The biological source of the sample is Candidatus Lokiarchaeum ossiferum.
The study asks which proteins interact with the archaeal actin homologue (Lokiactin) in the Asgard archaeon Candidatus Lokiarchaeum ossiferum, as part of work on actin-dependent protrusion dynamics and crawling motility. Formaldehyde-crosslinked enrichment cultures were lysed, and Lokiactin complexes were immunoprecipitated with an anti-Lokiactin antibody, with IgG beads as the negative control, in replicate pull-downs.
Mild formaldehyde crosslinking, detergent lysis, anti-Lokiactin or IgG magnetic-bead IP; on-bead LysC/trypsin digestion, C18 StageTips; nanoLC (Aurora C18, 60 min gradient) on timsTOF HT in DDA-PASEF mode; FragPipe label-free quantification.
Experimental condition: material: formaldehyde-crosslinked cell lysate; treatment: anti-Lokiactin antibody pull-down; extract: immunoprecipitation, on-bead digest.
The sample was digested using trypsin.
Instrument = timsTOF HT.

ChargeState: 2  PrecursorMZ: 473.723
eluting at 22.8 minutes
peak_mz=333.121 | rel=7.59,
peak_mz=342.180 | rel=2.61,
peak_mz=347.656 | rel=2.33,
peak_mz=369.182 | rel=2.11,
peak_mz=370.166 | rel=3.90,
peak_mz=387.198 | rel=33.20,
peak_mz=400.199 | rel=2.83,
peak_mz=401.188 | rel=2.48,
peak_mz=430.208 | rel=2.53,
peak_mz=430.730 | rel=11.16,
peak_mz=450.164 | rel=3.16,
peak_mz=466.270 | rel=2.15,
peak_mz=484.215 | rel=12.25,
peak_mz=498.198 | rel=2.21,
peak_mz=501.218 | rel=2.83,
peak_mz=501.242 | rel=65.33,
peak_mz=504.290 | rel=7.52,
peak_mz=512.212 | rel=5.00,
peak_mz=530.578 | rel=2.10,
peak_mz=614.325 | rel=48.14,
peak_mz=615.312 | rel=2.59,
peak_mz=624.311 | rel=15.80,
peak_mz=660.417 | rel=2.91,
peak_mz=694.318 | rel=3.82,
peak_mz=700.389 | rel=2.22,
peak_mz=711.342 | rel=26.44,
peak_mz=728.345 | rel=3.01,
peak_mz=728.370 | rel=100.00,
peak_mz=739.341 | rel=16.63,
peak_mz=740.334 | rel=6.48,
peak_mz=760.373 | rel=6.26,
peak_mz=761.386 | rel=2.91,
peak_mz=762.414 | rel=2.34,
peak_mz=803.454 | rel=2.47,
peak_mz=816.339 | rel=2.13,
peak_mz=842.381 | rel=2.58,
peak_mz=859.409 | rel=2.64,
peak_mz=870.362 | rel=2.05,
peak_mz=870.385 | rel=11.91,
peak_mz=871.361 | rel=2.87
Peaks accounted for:
387.20  y3
501.24  y4
614.33  y5
728.37  y6
859.41  y7
430.21  y7++
333.12  b3
484.22  y4-NH3
711.34  y6-NH3
842.38  y7-NH3
342.18  int NIN
Possible peptides: {"SMNINPDR": 0.99}
Mods: none | Calculated mass: 945.4338 Da | Share of listed intensity explained: 69% | Backbone bonds with an ion: 5 of 7 | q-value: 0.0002 | Source protein: 3-ketoacyl-CoA thiolase (NEF87_001314, A0ABY6HRC0) | Residues the ladder does not order: P6-R8